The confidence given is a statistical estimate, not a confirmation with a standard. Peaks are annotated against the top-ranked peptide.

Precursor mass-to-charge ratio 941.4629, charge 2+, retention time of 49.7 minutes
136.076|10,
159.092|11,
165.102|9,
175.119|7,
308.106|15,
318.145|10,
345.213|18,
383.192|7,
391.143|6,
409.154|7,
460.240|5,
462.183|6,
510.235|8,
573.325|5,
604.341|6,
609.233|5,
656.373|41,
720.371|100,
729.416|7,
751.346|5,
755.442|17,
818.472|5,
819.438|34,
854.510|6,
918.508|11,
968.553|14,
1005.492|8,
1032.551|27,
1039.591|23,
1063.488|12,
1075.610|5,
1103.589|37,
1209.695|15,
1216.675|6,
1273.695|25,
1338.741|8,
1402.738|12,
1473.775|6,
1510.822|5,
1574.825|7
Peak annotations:
  720.371 y6
  656.373 y6-64
  1103.589 y10
  819.438 y7
  1032.551 y9
  1273.695 y12
  1039.591 y10-64
  755.442 y7-64
  1209.695 y12-64
  308.106 b2
  968.553 y9-64
  1402.738 y13
  1063.488 b10
  918.508 y8
  1338.741 y13-64
  510.235 y4
  175.119 y1
  409.154 b3
  1574.825 y15
  391.143 b3-18
  1216.675 y11
  462.183 b4-18
  1473.775 y14
  854.510 y8-64
  1510.822 y15-64
  609.233 b5
Shortlist:
1) FC[Carbamidomethyl]TAEGLANVVPLSTM[Oxidation]R (0.99)
Mods: carbamidomethylation on C2 and oxidation on M16; Elemental formula: C80H132N22O26S2; Calculated mass: 1880.9125 Da; Error: -0.6 ppm; Intensity explained: 81%; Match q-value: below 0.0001; Protein: Thiol peroxidase (tpx, Q0K6X1); Species: Cupriavidus necator; Observed mass: 1880.911 Da

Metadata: Sample origin: Cupriavidus necator H16. Sample conditions: strain: H16 (DSM 428); genome: GCA_000009285.2; material: whole cells; setting: chemostat steady state; medium: minimal medium, ammonium limitation (fructose carbon source); dilution rate: 0.20 per hour. Protease for the digest: trypsin. Instrument: Q Exactive HF (fragmentation by HCD).